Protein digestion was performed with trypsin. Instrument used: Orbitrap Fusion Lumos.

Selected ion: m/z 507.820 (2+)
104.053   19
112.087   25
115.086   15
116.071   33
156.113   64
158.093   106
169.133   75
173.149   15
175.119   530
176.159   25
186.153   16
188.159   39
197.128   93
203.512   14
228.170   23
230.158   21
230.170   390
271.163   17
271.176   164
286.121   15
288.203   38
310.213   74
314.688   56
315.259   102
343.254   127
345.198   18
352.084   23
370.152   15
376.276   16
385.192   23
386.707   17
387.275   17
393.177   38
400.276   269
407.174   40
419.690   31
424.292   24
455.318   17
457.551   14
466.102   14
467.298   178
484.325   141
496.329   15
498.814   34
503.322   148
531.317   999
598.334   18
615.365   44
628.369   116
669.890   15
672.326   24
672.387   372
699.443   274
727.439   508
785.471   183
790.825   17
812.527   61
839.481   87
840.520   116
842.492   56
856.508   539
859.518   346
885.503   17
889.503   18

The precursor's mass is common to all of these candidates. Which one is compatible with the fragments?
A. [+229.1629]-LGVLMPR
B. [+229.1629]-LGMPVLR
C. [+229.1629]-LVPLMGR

The answer is B, [+229.1629]-LGMPVLR. Matched b and y ions stand at 6 for A, 12 for B and 4 for C.

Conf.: almost certain
Peak labels: 104.053 = immonium M, 112.087 = immonium R-NH3, 158.093 = y1-NH3, 169.133 = internal PV-CO, 175.119 = y1, 197.128 = internal PV, 230.170 = intact tag, 271.176 = y2-NH3, 286.121 = internal GMP, 288.203 = y2, 310.213 = internal PVL, 315.259 = a1, 343.254 = b1, 385.192 = internal GMPV, 387.275 = y3, 400.276 = b2, 467.298 = y4-NH3, 484.325 = y4, 498.814 = p-H2O^2+, 503.322 = a3, 531.317 = b3, 598.334 = y5-NH3, 615.365 = y5, 628.369 = b4, 672.387 = y6, 699.443 = a5, 727.439 = b5, 812.527 = a6, 840.520 = b6